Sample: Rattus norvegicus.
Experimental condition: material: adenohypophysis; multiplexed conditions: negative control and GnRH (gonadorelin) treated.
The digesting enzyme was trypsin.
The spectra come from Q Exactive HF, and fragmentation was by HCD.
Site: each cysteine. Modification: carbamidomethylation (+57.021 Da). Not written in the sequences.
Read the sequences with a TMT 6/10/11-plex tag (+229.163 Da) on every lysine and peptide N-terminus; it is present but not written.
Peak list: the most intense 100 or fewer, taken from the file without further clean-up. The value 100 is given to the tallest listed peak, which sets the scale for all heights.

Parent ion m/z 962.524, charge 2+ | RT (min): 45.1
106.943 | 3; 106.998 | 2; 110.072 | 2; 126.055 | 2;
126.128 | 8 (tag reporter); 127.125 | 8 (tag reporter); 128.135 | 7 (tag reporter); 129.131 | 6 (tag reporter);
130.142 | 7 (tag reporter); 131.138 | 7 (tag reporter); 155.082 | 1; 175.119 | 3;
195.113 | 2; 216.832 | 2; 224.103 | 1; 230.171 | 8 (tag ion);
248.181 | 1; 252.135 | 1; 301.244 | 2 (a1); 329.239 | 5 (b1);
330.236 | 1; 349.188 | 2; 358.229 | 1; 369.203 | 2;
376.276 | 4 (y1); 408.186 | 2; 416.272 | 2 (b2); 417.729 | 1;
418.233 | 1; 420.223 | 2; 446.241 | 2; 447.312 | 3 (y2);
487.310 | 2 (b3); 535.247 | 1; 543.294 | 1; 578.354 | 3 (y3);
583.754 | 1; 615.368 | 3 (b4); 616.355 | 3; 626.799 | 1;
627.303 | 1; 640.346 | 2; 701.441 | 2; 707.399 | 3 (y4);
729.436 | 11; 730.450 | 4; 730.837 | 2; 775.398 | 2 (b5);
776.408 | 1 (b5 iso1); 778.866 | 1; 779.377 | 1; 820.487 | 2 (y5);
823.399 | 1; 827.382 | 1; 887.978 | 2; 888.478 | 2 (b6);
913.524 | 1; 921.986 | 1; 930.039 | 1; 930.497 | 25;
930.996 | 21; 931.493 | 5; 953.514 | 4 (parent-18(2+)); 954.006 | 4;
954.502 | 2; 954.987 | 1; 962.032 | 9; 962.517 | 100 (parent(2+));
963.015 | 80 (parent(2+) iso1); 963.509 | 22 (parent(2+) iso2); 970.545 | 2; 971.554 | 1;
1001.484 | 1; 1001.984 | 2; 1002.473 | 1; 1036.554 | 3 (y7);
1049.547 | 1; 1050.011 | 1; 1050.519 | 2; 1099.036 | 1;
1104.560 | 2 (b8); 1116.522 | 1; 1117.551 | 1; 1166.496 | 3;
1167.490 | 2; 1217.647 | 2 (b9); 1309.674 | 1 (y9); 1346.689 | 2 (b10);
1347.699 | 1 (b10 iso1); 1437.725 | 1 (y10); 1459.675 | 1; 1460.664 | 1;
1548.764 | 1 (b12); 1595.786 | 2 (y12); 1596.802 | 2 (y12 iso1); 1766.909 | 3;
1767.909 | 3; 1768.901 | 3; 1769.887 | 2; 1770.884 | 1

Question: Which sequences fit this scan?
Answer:
1) VSAQCLSEIEMAK, confident
Looks chimeric with: ELSGLPSGPSVGSGPPPPPPGPPPPPVPTSSGSDDSASR (4+), giving y1 175.119, y4 420.223, y5 535.247, b4 616.355, b5 729.436, b7 913.524, b8 970.545, y12 1166.496, y15 1459.675